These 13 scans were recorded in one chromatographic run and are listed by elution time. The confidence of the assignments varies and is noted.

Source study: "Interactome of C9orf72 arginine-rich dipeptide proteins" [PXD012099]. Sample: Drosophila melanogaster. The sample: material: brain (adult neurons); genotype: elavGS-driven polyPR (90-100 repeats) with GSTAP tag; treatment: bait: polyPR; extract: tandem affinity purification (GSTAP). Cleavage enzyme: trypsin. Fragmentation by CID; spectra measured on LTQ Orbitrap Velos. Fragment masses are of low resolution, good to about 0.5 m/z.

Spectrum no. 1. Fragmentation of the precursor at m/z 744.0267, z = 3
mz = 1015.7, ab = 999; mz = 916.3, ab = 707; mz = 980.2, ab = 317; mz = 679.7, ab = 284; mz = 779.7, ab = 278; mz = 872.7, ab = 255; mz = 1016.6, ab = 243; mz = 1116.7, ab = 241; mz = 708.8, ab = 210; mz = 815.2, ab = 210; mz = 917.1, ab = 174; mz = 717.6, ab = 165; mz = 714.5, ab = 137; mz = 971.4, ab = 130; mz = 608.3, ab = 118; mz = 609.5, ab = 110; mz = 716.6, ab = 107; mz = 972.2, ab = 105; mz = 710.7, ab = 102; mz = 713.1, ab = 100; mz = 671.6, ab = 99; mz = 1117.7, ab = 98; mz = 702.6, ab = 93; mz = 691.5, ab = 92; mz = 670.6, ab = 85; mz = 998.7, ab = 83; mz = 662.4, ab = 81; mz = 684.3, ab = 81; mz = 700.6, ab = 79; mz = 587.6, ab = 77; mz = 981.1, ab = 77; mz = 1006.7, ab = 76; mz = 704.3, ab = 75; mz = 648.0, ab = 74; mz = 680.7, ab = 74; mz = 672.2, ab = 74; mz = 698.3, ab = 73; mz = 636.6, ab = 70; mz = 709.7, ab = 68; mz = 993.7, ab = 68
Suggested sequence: AQAQSDAPTQSEVAEGAPSKEK at M+1
P(correct): 0.90
Mods: none; Elemental formula: C91H149N27O38; Theoretical neutral mass: 2228.0557 Da; Cleavages seen: 6 of 21; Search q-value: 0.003; Taxon: Drosophila melanogaster; Order not fixed by the main ion series: A1-A3, P8-E15, G16-K22
Ions assigned: y7 at 716.6; y15 2+ at 779.7; y16 2+ at 815.2; y17 2+ at 872.7; y18 2+ at 916.3; y19 2+ at 980.2; b10 or y10-NH3 at 998.7; y20-H2O 2+ at 1006.7; y10 or y20 2+ at 1015.7

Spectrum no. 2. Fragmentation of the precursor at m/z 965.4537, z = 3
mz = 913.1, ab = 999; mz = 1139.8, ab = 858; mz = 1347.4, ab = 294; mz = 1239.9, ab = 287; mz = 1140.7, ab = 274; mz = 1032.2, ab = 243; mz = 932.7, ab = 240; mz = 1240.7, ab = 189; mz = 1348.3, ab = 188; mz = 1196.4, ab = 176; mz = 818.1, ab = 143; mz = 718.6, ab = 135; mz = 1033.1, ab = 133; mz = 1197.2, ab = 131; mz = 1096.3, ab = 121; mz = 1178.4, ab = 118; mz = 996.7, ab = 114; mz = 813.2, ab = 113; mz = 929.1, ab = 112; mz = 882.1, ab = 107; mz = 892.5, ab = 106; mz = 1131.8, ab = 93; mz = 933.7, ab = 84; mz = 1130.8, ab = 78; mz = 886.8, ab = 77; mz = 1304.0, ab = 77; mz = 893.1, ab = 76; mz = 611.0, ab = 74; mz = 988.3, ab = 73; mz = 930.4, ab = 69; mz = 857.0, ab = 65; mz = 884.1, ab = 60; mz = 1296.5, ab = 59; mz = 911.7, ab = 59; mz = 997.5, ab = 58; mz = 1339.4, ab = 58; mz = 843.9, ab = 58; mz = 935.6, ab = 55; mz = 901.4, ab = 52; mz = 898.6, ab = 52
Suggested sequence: AQSQSISQAQTQAQSQSQNQSDTERR at M+2
P(correct): 0.85
Mods: none; Elemental formula: C111H186N42O49; Theoretical neutral mass: 2891.3354 Da; Cleavages seen: 13 of 25; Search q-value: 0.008; Taxon: Drosophila melanogaster; Order not fixed by the main ion series: A1-Q2, A13-Q14, S15-Q16, S17-R26
Ions assigned: y10 2+ at 611.0; y12 2+ at 718.6; b8-NH3 at 813.2; y14 2+ at 818.1; y15 2+ at 882.1; y24 3+ at 898.6; b9 at 901.4; y16 2+ at 932.7; y17 2+ at 996.7; y18 2+ at 1032.2; y19 2+ at 1096.3; y20 2+ at 1139.8; y21 2+ at 1196.4; y22 2+ at 1239.9; y23 2+ at 1304.0; y24 2+ at 1347.4

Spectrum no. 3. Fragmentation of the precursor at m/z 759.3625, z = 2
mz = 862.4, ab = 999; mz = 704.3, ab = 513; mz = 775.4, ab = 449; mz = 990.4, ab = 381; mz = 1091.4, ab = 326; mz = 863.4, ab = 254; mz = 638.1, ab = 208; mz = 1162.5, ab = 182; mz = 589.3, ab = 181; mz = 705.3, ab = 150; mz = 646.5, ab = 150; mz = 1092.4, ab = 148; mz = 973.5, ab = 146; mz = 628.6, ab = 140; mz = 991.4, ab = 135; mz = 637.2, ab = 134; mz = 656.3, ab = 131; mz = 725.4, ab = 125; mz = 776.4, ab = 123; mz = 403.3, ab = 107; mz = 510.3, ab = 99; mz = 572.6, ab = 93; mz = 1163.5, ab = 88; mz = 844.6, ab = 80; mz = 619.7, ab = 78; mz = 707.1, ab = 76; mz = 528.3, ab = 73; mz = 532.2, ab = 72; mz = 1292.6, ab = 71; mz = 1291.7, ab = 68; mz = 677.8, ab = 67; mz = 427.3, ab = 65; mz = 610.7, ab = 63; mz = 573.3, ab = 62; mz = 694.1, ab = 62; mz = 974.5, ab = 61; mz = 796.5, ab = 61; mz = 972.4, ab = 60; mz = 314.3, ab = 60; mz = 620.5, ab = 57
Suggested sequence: LLEATQSADE[Carbamidomethyl]NNR
P(correct): 0.45
Close rivals: LLEATQSAD[Carbamidomethyl]ENNR (0.30)
The peaks do not settle the modification site.
Ions assigned under the best match: y3 at 403.3; b4 at 427.3; b5-H2O at 510.3; b5 at 528.3; y4 at 589.3; y11 2+ at 646.5; b6 at 656.3; y5 at 704.3; y5 iso1 at 705.3; b7-H2O at 725.4; y6 at 775.4; y6 iso1 at 776.4; b8-H2O at 796.5; y7 at 862.4; y7 iso1 at 863.4; y8-H2O at 972.4; y8-NH3 at 973.5; y8-NH3 iso1 at 974.5; y8 at 990.4; y8 iso1 at 991.4; y9 at 1091.4; y9 iso1 at 1092.4; y10 at 1162.5; y10 iso1 at 1163.5; y11 at 1291.7

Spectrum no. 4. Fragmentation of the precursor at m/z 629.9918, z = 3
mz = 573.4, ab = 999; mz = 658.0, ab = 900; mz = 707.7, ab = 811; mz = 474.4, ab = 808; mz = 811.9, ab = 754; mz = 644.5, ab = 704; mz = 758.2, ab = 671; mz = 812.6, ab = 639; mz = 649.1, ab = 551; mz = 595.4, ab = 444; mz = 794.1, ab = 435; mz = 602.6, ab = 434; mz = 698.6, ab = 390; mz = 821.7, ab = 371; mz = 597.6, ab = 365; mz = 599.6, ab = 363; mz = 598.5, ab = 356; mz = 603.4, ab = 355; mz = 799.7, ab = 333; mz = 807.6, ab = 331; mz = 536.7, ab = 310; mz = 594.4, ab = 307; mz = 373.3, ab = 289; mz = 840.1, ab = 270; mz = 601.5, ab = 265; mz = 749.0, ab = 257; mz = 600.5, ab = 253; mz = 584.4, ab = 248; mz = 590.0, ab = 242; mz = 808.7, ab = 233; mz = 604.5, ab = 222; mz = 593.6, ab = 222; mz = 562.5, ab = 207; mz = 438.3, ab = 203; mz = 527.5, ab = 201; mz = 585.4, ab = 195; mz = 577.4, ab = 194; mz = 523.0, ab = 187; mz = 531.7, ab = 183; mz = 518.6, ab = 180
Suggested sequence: TYSSRPVTTSYAVTTPR at M+1
P(correct): 0.99
Mods: none; Elemental formula: C82H131N23O28; Theoretical neutral mass: 1885.9534 Da; Cleavages seen: 7 of 16; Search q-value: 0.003; Taxon: Drosophila melanogaster; Order not fixed by the main ion series: T1-Y2, S3-R5, P6-S10, T15-R17
Ions assigned: y3 at 373.3; y4 at 474.4; y5 at 573.4; b5-H2O at 577.4; b5 at 595.4; y6 at 644.5; b12 2+ at 658.0; b13 2+ at 707.7; b14-H2O 2+ at 749.0; b14 2+ at 758.2; y7 at 807.6; y15 2+ at 811.9

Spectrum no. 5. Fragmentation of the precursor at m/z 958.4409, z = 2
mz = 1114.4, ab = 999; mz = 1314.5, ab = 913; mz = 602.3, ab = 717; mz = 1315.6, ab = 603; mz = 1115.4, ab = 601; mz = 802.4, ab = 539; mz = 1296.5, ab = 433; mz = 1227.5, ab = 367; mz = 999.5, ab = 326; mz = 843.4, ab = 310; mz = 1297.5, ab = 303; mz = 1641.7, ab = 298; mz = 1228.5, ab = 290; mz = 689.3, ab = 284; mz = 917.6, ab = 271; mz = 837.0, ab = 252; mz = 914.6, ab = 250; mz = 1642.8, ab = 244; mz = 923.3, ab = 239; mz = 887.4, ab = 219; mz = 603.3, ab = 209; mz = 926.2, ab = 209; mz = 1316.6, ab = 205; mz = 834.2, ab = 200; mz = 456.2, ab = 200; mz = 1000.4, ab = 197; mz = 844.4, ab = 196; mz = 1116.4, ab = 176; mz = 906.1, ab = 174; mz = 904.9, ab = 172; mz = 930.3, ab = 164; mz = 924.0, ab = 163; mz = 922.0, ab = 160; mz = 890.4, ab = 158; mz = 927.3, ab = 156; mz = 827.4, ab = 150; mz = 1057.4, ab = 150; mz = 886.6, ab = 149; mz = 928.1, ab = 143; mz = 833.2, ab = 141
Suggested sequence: SYSGREFD[Carbamidomethyl]DLSPTEQK
P(correct): 0.75
Close rivals: SYSGRE[Carbamidomethyl]FDDLSPTEQK (0.10); [Carbamidomethyl]-SYSGREFDDLSPTEQK (0.05)
The peaks do not settle the modification site.
Taxon: Drosophila melanogaster
Ions assigned under the best match: y5 at 602.3; y5 iso1 at 603.3; y6 at 689.3; y7 at 802.4; b7 at 827.4; y15-H2O 2+ at 906.1; y8 at 917.6; b8 at 999.5; b8 iso1 at 1000.4; b9 at 1114.4; b9 iso1 at 1115.4; b10 at 1227.5; b10 iso1 at 1228.5; b11-H2O at 1296.5; b11-H2O iso1 at 1297.5; b11 at 1314.5; b11 iso1 at 1315.6; b14 at 1641.7; b14 iso1 at 1642.8

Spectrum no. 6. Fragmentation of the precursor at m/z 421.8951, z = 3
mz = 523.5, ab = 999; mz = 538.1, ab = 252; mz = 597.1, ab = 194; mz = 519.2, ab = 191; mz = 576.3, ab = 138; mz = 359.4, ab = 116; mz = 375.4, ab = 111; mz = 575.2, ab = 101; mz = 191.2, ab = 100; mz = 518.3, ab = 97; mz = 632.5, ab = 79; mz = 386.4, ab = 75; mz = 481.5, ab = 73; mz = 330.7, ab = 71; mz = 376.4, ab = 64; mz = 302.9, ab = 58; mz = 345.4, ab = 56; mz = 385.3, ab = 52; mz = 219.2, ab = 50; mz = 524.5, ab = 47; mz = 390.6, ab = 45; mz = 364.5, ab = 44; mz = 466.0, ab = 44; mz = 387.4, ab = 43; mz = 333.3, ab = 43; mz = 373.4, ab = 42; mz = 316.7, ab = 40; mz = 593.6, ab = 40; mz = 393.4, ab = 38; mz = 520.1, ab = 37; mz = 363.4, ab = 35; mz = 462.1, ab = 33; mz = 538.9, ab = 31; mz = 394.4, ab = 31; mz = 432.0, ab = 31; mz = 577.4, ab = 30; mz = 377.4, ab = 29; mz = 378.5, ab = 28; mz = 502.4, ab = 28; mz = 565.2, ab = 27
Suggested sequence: AFDKIIGE[Carbamidomethyl]WK
P(correct): 0.60
Close rivals: AFD[Carbamidomethyl]KIIGEWK (0.10)
The peaks do not settle the modification site.
Ions assigned under the best match: a2 at 191.2; b2 at 219.2; y2 at 333.3; y3 at 519.2; y3 iso1 at 520.1; y8 2+ at 523.5; b5 at 575.2; y4 at 576.3; y4 iso1 at 577.4; y9 2+ at 597.1

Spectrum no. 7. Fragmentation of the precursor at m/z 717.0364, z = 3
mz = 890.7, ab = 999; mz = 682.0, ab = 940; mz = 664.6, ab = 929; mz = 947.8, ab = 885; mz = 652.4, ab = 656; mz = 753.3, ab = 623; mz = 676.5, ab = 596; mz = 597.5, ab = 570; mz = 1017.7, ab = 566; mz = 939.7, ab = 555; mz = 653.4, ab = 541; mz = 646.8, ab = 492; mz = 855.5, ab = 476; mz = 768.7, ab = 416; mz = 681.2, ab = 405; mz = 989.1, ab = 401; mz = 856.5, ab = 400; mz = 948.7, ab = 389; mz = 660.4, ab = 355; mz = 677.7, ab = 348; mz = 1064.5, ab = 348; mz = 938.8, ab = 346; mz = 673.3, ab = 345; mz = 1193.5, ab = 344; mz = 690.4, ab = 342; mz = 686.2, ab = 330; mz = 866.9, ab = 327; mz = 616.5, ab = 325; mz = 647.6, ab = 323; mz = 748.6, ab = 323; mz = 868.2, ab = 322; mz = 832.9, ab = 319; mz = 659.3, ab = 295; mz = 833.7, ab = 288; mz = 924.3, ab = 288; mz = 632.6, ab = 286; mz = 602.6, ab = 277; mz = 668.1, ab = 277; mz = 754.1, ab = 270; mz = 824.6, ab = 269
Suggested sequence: [Formyl]-NLNDEIAHQDELINKLNK
P(correct): 0.25
Ions assigned: y5 at 616.5; y11 2+ at 676.5; y13 2+ at 768.7; b14 2+ or y7-H2O at 824.6; y14 2+ at 832.9; y15 2+ at 890.7; y16 2+ at 947.8

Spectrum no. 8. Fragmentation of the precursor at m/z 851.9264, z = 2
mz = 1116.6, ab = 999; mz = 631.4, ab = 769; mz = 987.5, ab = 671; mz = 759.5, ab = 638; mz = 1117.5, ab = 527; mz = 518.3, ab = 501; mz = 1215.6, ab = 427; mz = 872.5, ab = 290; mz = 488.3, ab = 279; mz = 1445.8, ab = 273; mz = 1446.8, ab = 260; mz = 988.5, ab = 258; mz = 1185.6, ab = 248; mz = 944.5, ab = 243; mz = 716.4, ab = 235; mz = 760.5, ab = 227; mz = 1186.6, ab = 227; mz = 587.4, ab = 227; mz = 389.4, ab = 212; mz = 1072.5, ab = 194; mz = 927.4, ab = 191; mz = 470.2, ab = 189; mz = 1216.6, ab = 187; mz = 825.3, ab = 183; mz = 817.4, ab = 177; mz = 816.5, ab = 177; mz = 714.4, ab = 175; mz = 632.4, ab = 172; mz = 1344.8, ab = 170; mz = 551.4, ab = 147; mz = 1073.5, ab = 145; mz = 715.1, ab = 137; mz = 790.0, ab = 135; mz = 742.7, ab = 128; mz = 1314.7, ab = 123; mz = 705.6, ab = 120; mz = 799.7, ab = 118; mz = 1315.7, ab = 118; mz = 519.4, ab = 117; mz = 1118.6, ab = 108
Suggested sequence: [Carbamidomethyl]-LSTEVEDLQLEVDR
P(correct): 0.70
Ions assigned: y3 at 389.4; b4-H2O at 470.2; b4 at 488.3; y4 at 518.3; y4 iso1 at 519.4; b5 at 587.4; y5 at 631.4; y5 iso1 at 632.4; y12-H2O 2+ at 714.4; b6 at 716.4; y6 at 759.5; y6 iso1 at 760.5; y7 at 872.5; b8 at 944.5; y8 at 987.5; y8 iso1 at 988.5; b9 at 1072.5; b9 iso1 at 1073.5; y9 at 1116.6; y9 iso1 at 1117.5; b10 at 1185.6; b10 iso1 at 1186.6; y10 at 1215.6; y10 iso1 at 1216.6; b11 at 1314.7; b11 iso1 at 1315.7; y11 at 1344.8; y12 at 1445.8; y12 iso1 at 1446.8

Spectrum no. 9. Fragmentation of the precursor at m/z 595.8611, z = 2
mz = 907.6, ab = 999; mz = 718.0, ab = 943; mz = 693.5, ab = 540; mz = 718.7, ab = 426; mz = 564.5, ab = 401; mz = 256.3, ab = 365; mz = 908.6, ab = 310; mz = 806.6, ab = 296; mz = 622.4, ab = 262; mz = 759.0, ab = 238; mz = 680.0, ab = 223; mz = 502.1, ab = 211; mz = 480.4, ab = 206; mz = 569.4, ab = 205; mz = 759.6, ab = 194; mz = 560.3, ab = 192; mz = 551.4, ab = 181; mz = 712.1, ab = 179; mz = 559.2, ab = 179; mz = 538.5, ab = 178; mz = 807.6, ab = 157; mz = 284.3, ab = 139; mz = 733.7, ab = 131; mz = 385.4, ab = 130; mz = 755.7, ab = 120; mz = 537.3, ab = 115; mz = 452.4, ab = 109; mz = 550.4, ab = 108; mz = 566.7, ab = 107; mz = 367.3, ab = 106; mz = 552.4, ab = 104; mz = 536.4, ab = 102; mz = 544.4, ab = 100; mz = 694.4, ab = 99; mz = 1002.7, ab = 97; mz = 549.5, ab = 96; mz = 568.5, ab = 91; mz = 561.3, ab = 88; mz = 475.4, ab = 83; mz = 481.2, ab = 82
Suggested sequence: [Carbamidomethyl]-LLTIAFNTLK
P(correct): 0.60
Ions assigned: a2 at 256.3; b2 at 284.3; b3-H2O at 367.3; b3 at 385.4; y4 at 475.4; b4-H2O at 480.4; b4-H2O iso1 at 481.2; b5-H2O at 551.4; b5 at 569.4; y5 at 622.4; y6 at 693.5; y6 iso1 at 694.4; y7 at 806.6; y7 iso1 at 807.6; y8 at 907.6; y8 iso1 at 908.6; y9-H2O at 1002.7

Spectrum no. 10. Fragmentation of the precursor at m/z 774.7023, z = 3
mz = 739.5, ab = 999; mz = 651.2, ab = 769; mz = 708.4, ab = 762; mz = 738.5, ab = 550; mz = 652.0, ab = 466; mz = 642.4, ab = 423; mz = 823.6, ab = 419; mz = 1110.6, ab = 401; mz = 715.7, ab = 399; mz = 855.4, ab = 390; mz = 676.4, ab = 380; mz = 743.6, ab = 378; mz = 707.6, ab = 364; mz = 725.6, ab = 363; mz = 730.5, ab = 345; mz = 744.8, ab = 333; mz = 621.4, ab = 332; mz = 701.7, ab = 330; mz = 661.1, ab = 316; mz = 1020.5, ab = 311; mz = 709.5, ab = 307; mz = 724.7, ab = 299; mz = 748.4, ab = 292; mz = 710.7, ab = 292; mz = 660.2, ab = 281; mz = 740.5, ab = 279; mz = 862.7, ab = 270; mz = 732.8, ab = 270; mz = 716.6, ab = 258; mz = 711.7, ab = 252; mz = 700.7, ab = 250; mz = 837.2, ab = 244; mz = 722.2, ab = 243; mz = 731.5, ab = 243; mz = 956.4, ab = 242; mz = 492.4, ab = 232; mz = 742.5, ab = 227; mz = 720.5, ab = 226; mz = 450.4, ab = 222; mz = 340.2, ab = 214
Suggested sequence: ALTNYLNTEPFTTFSEETSR at M+1
P(correct): 0.90
Mods: none; Elemental formula: C102H153N25O37; Theoretical neutral mass: 2320.0859 Da; Cleavages seen: 8 of 19; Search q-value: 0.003; Taxon: Drosophila melanogaster; Order not fixed by the main ion series: A1-L6, N7-T8, P10-T12, E17-R20
Ions assigned: y4 at 492.4; y5 at 621.4; y11 2+ at 651.2; b6 at 676.4; y6 at 708.4; y6 iso1 at 709.5; y12 2+ at 715.7; y14 2+ at 823.6; y7 at 855.4; y8 at 956.4; b9 at 1020.5

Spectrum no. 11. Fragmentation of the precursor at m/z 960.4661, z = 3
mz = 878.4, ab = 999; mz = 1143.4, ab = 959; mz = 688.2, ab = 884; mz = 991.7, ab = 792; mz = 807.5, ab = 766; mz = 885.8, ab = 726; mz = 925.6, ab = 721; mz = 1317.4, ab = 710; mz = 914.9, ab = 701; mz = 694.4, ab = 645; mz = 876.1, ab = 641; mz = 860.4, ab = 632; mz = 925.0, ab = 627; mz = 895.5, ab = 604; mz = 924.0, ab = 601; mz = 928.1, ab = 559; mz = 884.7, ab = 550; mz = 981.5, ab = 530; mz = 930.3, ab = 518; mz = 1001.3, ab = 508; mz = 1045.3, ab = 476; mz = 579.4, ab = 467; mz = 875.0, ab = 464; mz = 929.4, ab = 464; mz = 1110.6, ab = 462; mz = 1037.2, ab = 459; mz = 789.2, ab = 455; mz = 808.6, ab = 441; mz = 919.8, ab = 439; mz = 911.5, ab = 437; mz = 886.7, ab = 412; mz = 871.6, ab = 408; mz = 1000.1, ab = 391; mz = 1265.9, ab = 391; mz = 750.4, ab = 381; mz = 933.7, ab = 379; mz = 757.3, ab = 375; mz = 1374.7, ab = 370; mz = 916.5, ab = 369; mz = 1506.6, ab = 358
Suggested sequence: SC[Carbamidomethyl]TPFPVTGYTYEPASQLALDAYVAR at M+2
P(correct): 0.90
Mods: carbamidomethylation on C2; Elemental formula: C130H193N31O41S; Theoretical neutral mass: 2876.3691 Da; Cleavages seen: 9 of 25; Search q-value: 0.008; Taxon: Drosophila melanogaster; Order not fixed by the main ion series: S1-F5, P6-V7, T8-Y10, T11-E13, P14-Q17, A22-R26
Ions assigned: y5 at 579.4; y13 2+ at 688.2; y6 at 694.4; y7 at 807.5; y7 iso1 at 808.6; y8 at 878.4; y16 2+ at 884.7; y9 at 991.7; y19 2+ at 1045.3; b10 at 1110.6; y21 2+ at 1143.4; b12 or y13 at 1374.7

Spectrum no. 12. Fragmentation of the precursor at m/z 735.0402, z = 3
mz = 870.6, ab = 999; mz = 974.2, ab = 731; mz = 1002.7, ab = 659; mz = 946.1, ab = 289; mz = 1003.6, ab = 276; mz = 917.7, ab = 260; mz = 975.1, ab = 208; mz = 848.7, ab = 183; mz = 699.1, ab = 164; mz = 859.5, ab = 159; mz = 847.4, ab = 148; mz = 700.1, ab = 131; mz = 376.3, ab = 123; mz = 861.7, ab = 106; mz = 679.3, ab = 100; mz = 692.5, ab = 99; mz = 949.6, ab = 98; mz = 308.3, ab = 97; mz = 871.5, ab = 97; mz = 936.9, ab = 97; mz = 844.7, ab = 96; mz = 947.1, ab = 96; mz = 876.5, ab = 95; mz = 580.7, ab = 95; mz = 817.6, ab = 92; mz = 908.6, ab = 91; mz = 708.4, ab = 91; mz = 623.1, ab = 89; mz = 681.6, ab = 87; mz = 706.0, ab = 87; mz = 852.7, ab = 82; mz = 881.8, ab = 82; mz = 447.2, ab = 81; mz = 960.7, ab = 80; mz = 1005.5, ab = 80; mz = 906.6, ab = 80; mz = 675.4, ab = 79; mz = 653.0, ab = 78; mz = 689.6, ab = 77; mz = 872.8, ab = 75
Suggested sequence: AKLEQTLDE[Carbamidomethyl]LEDSLEREK
P(correct): 0.15
Close rivals: AKLE[Carbamidomethyl]QTLDELEDSLEREK (0.05); AKLEQTLD[Carbamidomethyl]ELEDSLEREK (0.05); [Carbamidomethyl]-AKLEQTLDELEDSLEREK (0.05)
The peaks do not settle the modification site.
Ions assigned under the best match: y10 2+ at 653.0; y13 2+ at 817.6; y7-NH3 at 859.5; y7 at 876.5; y14 2+ at 881.8; y15 2+ at 946.1; y16 2+ at 1002.7; y8 at 1005.5

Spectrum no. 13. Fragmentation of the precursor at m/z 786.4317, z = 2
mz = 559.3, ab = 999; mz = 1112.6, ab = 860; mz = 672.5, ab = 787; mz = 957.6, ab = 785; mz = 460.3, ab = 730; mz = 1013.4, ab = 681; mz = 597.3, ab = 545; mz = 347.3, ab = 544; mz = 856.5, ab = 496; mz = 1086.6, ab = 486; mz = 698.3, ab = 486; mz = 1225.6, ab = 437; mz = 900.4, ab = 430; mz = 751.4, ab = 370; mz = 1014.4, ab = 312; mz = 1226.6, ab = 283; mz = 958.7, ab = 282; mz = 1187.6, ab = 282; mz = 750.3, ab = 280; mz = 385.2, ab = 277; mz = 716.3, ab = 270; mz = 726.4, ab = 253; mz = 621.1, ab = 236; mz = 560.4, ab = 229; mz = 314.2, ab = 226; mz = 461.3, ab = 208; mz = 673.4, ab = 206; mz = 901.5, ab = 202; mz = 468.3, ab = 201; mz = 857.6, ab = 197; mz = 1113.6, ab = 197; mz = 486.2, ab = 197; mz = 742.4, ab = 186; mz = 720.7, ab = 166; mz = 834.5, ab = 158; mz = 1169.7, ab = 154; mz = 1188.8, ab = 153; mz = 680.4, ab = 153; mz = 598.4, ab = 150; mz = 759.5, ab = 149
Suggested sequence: [Formyl]-VGEATETALIVLAEK
P(correct): 0.90
Mods: formylation on the N-terminus; Elemental formula: C69H118N16O25; Theoretical neutral mass: 1570.8454 Da; Error: +2.2 ppm; Cleavages seen: 9 of 14; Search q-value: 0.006; Taxon: Drosophila melanogaster; Order not fixed by the main ion series: V1-E3, A8-L9, A13-K15
Ions assigned: b3 at 314.2; y3 at 347.3; b4 at 385.2; y4 at 460.3; y4 iso1 at 461.3; b5-H2O at 468.3; b5 at 486.2; y5 at 559.3; y5 iso1 at 560.4; b6-H2O at 597.3; b6-H2O iso1 at 598.4; y6 at 672.5; y6 iso1 at 673.4; b7-H2O at 698.3; b7 at 716.3; y8 at 856.5; y8 iso1 at 857.6; b9 at 900.4; b9 iso1 at 901.5; y9 at 957.6; y9 iso1 at 958.7; y10 at 1086.6; b11 at 1112.6; b11 iso1 at 1113.6; y11-H2O at 1169.7; y11 at 1187.6; y11 iso1 at 1188.8; b12 at 1225.6; b12 iso1 at 1226.6